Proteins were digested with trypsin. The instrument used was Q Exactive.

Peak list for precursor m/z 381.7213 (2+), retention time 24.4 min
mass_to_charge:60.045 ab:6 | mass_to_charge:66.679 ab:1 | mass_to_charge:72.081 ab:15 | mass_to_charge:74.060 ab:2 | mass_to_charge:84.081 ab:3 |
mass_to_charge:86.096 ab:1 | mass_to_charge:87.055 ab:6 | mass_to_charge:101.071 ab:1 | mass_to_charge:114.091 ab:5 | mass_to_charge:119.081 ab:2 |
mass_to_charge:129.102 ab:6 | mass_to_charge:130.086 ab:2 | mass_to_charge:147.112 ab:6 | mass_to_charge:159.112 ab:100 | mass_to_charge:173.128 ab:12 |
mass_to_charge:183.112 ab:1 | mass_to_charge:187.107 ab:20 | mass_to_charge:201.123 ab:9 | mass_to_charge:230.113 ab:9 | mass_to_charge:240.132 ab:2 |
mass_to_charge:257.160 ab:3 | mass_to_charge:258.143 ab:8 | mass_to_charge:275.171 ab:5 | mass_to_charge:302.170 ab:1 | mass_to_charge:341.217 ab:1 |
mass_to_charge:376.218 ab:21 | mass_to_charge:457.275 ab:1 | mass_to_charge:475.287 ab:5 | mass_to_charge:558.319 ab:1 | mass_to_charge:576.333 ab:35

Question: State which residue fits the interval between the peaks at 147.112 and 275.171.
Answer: Spacing 128.059 -> glutamine (Q), residue mass 128.059.

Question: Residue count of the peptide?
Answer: The peptide has 7 residues.

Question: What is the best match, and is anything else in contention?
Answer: SVTVTQK
ID confidence: 0.99

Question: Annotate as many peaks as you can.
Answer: 60.045 a1, 72.081 imm. V, 74.060 imm. T, 84.081 imm. K-NH3, 101.071 imm. Q, 129.102 y1-H2O, 130.086 y1-NH3, 147.112 y1, 159.112 a2, 173.128 int. VT-CO, 183.112 int. VT-H2O, 187.107 b2, 201.123 int. VT, 230.113 int. TQ, 257.160 y2-H2O, 258.143 y2-NH3, 275.171 y2, 302.170 int. TVT, 376.218 y3, 457.275 y4-H2O, 475.287 y4, 558.319 y5-H2O, 576.333 y5

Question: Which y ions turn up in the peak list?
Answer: y1, y2, y3, y4 and y5.